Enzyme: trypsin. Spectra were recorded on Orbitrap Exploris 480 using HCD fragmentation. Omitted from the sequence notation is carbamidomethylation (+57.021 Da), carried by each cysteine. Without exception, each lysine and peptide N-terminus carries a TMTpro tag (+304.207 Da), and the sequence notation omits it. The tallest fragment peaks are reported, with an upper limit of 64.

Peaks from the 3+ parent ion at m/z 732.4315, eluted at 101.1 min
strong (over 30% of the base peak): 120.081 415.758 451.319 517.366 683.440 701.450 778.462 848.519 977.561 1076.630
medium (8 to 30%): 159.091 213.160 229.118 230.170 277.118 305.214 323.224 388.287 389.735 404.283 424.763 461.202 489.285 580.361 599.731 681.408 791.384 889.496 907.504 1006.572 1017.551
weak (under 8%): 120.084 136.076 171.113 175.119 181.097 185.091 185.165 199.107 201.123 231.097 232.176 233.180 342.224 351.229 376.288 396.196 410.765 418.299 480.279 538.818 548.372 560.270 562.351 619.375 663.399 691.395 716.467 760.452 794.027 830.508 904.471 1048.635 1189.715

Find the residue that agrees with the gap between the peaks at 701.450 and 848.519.
Spacing 147.069 -> phenylalanine (F), residue mass 147.068.

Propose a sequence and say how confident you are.
1. VLPSFEVIVEPTEK (confident, 99%)

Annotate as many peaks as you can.
120.08 -> F immonium, 171.11 -> internal PT-CO, 181.10 -> internal PT-H2O, 185.09 -> internal PS, 185.17 -> internal VI-CO, 199.11 -> internal PT, 201.12 -> internal EV-CO, 213.16 -> internal VI, 229.12 -> internal EV, 231.10 -> internal TE, 277.12 -> internal FE, 305.21 -> intact tag, 376.29 -> a1, 389.74 -> y4++, 404.28 -> b1, 451.32 -> y1, 461.20 -> internal PSFE, 517.37 -> b2, 560.27 -> internal PSFEV, 562.35 -> y2-H2O, 580.36 -> y2, 663.40 -> y3-H2O, 681.41 -> y3, 683.44 -> b4-H2O, 701.45 -> b4, 760.45 -> y4-H2O, 778.46 -> y4, 830.51 -> b5-H2O, 848.52 -> b5, 889.50 -> y5-H2O, 907.50 -> y5, 977.56 -> b6, 1006.57 -> y6, 1048.64 -> a7, 1076.63 -> b7, 1189.72 -> b8

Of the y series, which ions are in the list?
y1, y2, y3, y4, y5 and y6.